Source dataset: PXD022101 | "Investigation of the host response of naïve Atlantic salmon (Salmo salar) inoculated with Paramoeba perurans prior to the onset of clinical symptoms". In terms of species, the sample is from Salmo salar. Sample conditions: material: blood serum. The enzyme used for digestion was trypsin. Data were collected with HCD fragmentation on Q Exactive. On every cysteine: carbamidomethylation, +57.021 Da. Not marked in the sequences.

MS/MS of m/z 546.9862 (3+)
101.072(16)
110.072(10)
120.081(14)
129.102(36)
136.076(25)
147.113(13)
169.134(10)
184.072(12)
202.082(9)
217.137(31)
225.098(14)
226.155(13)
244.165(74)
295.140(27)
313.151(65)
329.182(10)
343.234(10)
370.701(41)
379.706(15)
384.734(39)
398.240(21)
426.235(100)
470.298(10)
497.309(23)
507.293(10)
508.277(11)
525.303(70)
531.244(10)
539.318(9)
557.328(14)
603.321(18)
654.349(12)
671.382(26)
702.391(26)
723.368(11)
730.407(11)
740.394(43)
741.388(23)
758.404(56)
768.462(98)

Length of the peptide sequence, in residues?
15 residues.

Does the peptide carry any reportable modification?
No, none to report.

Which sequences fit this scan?
KVELSNSIPSQLVPK
Certainty: high, 99%

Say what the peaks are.
ion	m/z
internal-IPSQ	426.235
y7	768.462
y2	244.165
internal-PSQLV	525.303
internal-PSQ	313.151
b7	758.404
b7-H2O	740.394
b7-H2O++	370.701
y7++	384.734
y1-H2O	129.102
internal-PSQ-H2O	295.140
imm Q	101.072
b7++	379.706
b5	557.328
y1	147.113
y2-H2O	226.155
internal-SN-H2O	184.072
b6-NH3	654.349
a7	730.407
internal-SQL	329.182
y3	343.234
b4	470.298
internal-SN	202.082
b5-H2O	539.318

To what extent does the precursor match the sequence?
Calculated m/z: 546.9857; error: +0.9 ppm.

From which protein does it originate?
Complement C5 isoform X1 (c5, A0A1S3PRG9), residues 971 to 985.

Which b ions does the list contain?
b4, b5 and b7.

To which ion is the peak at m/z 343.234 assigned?
m/z 343.234 corresponds to y3, i.e. the last 3 residues (VPK), charge 1+.